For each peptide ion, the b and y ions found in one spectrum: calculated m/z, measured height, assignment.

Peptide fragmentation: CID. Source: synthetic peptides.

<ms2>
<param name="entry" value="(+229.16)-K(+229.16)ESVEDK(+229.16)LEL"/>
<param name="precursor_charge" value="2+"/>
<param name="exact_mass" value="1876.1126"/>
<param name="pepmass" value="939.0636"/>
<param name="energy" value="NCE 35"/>
<Mz>573.824 587.428 645.853 716.471 731.486 752.453 803.503 808.995 846.513 873.516 902.571 975.556 1031.614 1074.624 1146.641 1161.656 1290.699</Mz>
<y>8 13 1 17 75 31 4 35 14 100 7 6 14 4 86 13 10</y>
<label>"b6++" "b1" "y9++" "b2" "y4" "b7++" "b3" "b8++" "y5" "b9++" "b4" "y6" "b5" "y7" "b6" "y8" "y9"</label>
</ms2>

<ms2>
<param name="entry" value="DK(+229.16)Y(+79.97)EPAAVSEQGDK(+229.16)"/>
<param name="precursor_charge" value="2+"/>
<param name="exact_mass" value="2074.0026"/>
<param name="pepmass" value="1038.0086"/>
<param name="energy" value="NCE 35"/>
<Mz>376.276 473.292 491.303 548.324 615.830 676.383 716.322 792.861 805.425 845.364 892.457 942.417 980.495 991.526 1013.454 1062.563 1084.491 1183.560 1230.653 1359.695 1399.634 1527.693 1584.714 1602.725 1699.741</Mz>
<y>15 11 2 3 1 8 2 3 2 10 17 3 100 12 10 8 4 9 13 3 2 2 3 3 11</y>
<label>"y1" "b2" "y2" "y3" "y10++" "y4" "b3" "b12++" "y5" "b4" "y6" "b5" "y13++" "y7" "b6" "y8" "b7" "b8" "y10" "y11" "b10" "b11" "b12" "y12" "b13"</label>
</ms2>

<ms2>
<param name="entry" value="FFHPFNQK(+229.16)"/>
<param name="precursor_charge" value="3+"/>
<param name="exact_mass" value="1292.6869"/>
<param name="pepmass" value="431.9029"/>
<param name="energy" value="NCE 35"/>
<Mz>252.671 295.144 309.692 338.666 376.276 383.226 395.687 431.753 459.716 500.282 504.334 529.256 573.817 618.377 676.324 765.446 790.367</Mz>
<y>13 4 10 3 100 4 35 2 59 19 24 2 15 8 13 2 12</y>
<label>"y2++" "b2" "y3++" "b5++" "y1" "y4++" "b6++" "y5++" "b7++" "y6++" "y2" "b4" "y7++" "y3" "b5" "y4" "b6"</label>
</ms2>

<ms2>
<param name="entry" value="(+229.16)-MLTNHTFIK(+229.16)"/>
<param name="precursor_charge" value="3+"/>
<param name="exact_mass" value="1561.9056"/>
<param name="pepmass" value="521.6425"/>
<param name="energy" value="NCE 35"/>
<Mz>376.276 413.726 437.771 464.250 489.360 537.784 594.326 636.428 689.385 737.476 826.444</Mz>
<y>43 52 5 71 67 24 24 100 38 33 5</y>
<label>"y1" "b5++" "y5++" "b6++" "y2" "b7++" "b8++" "y3" "b4" "y4" "b5"</label>
</ms2>

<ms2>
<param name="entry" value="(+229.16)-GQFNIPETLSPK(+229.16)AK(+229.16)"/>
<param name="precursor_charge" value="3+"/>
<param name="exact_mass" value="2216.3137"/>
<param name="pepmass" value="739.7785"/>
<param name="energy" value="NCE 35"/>
<Mz>287.192 376.276 402.789 415.250 447.313 451.315 494.831 551.373 562.319 601.897 666.419 676.362 714.945 771.487 789.446 804.571 828.508 886.011 886.498 901.624 921.530 966.072 988.656 1015.541 1101.740 1116.589 1202.787 1229.673 1316.705 1331.830 1428.883</Mz>
<y>4 16 1 11 11 63 53 13 10 58 2 46 70 15 100 5 11 12 10 71 11 4 34 22 6 9 3 12 15 2 15</y>
<label>"b1" "y1" "y3++" "b2" "y2" "y4++" "y5++" "y6++" "b3" "y7++" "y8++" "b4" "y9++" "y10++" "b5" "y3" "y11++" "b12++" "b6" "y4" "b13++" "y13++" "y5" "b7" "y6" "b8" "y7" "b9" "b10" "y8" "y9"</label>
</ms2>

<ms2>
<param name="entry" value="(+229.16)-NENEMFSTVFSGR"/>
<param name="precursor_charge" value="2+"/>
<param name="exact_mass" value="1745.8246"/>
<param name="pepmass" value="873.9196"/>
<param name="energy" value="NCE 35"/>
<Mz>319.172 344.213 377.198 466.241 473.256 565.309 587.299 637.795 666.357 702.317 716.341 753.389 847.382 900.457 994.450 1031.498 1081.482 1160.541 1182.530 1274.583 1281.598 1403.626 1428.667 1515.699 1572.720</Mz>
<y>7 31 5 22 87 19 40 2 18 6 100 44 100 43 55 84 24 25 27 74 28 25 17 5 22</y>
<label>"y3" "b1" "y7++" "y4" "b2" "y5" "b3" "y11++" "y6" "y12++" "b4" "y7" "b5" "y8" "b6" "y9" "b7" "y10" "b8" "y11" "b9" "y12" "b10" "b11" "b12"</label>
</ms2>

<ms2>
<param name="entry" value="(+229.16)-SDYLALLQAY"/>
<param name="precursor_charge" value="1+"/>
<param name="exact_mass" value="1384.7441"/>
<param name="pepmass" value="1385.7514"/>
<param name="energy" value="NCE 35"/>
<Mz>432.229 595.292 708.377 779.414 892.498 1005.582 1133.640 1204.677</Mz>
<y>25 23 42 77 100 74 51 32</y>
<label>"b2" "b3" "b4" "b5" "b6" "b7" "b8" "b9"</label>
</ms2>

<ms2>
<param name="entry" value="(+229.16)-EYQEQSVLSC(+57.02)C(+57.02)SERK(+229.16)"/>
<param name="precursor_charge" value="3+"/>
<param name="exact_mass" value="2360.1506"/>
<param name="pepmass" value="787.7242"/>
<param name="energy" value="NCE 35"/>
<Mz>266.692 331.213 359.213 376.276 522.276 532.377 578.276 634.818 650.335 661.419 684.352 727.868 748.451 779.377 856.419 907.436 908.482 920.448 993.448 994.468 1001.980 1068.513 1093.536 1155.545 1206.620 1268.629</Mz>
<y>11 11 21 26 11 11 26 16 32 11 16 37 11 53 32 16 5 21 26 16 100 11 63 16 11 11</y>
<label>"y2++" "y3++" "b1" "y1" "b2" "y2" "y7++" "y8++" "b3" "y3" "y9++" "y10++" "y4" "b4" "y12++" "b5" "y5" "y13++" "b14++" "b6" "y14++" "y6" "b7" "y7" "b8" "y8"</label>
</ms2>

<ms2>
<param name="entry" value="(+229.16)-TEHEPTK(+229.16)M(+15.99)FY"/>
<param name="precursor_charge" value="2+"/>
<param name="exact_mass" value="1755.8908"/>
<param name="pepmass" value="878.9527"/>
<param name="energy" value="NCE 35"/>
<Mz>331.218 460.260 476.185 580.797 597.319 641.364 649.326 713.847 714.881 726.362 788.416 823.415 833.443 924.462 934.491 1031.543 1160.586 1281.720 1297.645 1426.687</Mz>
<y>7 33 1 1 34 29 2 4 26 100 42 4 7 3 2 76 13 2 21 4</y>
<label>"b1" "b2" "y3" "y7++" "b3" "b7++" "y8++" "y9++" "b8++" "b4" "b9++" "b5" "y4" "b6" "y5" "y6" "y7" "b7" "y8" "y9"</label>
</ms2>